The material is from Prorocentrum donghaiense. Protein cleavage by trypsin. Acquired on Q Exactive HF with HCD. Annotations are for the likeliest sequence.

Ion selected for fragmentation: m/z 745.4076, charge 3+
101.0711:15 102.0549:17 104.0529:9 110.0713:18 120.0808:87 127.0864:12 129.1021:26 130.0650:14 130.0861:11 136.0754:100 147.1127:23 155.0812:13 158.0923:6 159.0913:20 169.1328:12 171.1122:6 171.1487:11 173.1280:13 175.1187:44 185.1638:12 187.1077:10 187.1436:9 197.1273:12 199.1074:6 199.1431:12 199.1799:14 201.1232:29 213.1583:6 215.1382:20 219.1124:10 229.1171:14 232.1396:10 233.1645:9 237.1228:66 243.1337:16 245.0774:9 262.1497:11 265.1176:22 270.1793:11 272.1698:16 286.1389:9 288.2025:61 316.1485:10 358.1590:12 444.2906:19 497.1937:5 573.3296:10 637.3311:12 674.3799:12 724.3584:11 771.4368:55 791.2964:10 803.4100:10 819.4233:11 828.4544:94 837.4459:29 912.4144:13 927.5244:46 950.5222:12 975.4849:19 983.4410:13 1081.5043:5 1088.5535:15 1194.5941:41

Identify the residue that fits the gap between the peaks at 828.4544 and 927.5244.
Measured gap 99.0700 versus residue mass 99.0684: a match to valine (V).

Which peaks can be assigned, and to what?
102.0549	imm E
110.0713	imm H
158.0923	y(1)-NH3
175.1187	y(1)
187.1436	a(2)
197.1273	b(2)-H2O
215.1382	b(2)
232.1396	y(2)
270.1793	IVG internal
316.1485	DSI internal
358.1590	LED internal
444.2906	y(4)
573.3296	y(5)
637.3311	b(6)
674.3799	y(6)
724.3584	b(7)
771.4368	y(7)
819.4233	b(8)-H2O
828.4544	y(8)
837.4459	b(8)
927.5244	y(9)
950.5222	b(9)
1194.5941	b(11)

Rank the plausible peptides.
1. LTAVHDSILEDIVGPTEIVGR (99%)

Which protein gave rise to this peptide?
40S ribosomal protein S7 (PCOR1329_LOCUS21439, A0ABN9RNP8, Prorocentrum cordatum), residues 143 to 163.

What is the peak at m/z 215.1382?
m/z 215.1382 = b(2); the first 2 residues (LT), charge 1+.